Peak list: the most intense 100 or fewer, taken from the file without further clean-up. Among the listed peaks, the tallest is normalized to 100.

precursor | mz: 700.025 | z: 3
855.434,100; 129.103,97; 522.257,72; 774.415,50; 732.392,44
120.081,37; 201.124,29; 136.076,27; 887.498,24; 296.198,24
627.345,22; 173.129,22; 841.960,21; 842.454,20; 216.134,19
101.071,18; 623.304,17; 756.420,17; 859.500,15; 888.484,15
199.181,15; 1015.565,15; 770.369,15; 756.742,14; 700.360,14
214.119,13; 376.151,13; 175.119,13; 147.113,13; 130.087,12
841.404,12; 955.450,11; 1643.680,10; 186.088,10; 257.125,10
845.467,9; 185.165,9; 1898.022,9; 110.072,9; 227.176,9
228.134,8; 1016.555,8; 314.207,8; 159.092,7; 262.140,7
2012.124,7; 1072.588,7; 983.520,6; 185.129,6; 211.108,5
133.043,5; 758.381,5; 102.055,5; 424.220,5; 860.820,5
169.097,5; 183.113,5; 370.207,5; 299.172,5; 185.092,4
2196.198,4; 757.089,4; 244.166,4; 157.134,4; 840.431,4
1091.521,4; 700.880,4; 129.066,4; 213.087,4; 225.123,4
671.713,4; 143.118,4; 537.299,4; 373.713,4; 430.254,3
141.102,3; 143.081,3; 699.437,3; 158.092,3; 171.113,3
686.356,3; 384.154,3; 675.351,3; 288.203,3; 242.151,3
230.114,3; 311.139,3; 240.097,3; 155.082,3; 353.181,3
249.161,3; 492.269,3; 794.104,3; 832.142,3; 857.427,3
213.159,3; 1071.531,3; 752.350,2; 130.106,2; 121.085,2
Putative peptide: VIREEFLQQNAFTPYDK (99%)
Modifications: none; Elemental formula: C96H144N24O29; Calculated monoisotopic mass: 2097.0531 Da; Source protein: H(+)-transporting two-sector ATPase (Tb04.5E12.370, Q580D6); Order not shown by the fragments: V1-I2, R3-E5, P14-Y15
Peak identities: 101.071 [immonium Q]; 102.055 [immonium E]; 120.081 [immonium F]; 121.085 [immonium F 13C]; 129.103 [y1-H2O]; 130.087 [y1-NH3]; 130.106 [y1-H2O 13C]; 136.076 [immonium Y]; 147.113 [y1]; 185.165 [a2]; 213.159 [b2]; 262.140 [y2]; 370.207 [int. LQQ]; 376.151 [int. PYD]; 522.257 [y4]; 623.304 [y5]; 627.345 [b5]; 770.369 [y6]; 774.415 [b6]; 841.404 [y7]; 859.500 [a7]; 887.498 [b7]; 955.450 [y8]; 1015.565 [b8]

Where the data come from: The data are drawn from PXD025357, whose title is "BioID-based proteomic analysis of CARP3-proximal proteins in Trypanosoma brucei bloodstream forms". Sample species: Trypanosoma brucei. BioID streptavidin enrichment; short SDS-PAGE single band, reduction, alkylation, in-gel trypsin digest; nanoLC C18 108 min gradient on Q Exactive, positive mode, top-12 data-dependent HCD. Experimental condition: material: cells; time: bloodstream form. Proteolysis was carried out with trypsin. Spectra from Q Exactive. Fragment m/z values are singly charged equivalents where a charge could be assigned, and as recorded otherwise.